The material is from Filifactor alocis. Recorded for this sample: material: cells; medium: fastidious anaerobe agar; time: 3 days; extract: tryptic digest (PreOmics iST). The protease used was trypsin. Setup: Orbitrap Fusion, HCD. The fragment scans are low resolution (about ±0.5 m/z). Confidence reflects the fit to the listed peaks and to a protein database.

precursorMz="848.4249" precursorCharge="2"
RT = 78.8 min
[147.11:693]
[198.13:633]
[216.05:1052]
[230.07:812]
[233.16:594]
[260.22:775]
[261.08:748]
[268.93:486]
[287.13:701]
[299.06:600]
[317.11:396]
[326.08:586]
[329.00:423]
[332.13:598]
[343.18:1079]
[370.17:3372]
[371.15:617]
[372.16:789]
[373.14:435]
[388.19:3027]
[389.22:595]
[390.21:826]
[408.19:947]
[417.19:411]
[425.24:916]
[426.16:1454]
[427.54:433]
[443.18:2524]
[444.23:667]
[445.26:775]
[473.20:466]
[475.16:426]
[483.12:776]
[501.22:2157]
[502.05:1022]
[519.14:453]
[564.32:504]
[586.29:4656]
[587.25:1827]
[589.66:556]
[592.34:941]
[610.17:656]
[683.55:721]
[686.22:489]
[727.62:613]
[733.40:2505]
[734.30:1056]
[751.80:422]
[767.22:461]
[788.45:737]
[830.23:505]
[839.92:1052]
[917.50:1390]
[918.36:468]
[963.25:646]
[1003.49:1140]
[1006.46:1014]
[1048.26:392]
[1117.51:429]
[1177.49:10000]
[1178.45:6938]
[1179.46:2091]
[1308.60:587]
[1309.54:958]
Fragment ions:
m/z 147.11: y1 +K
m/z 390.21: y3 +EN
m/z 586.29: y5 +PV
m/z 733.40: y6 +F
m/z 917.50: y8 +AI
m/z 1177.49: y10 +PY
m/z 1308.60: y11 +M
m/z 287.13: b3 +ATN
m/z 388.19: b4 +T
m/z 519.14: b5 +M
m/z 372.16: y3-H2O
m/z 370.17: b4-H2O
m/z 501.22: b5-H2O
m/z 389.22: b4 M+1
m/z 587.25: y5 M+1
m/z 734.30: y6 M+1
m/z 918.36: y8 M+1
m/z 1178.45: y10 M+1
What it could be:
1. ATNTMPYAIFPVENK | 0.99
Mods: none | Share of listed intensity explained: 55% | Bond coverage: 8 of 14 | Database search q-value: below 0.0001 | Species: Filifactor alocis | Measured neutral mass: 1694.835 Da | Residues the ladder does not order: A1-N3, P6-Y7, A8-I9, P11-V12, E13-N14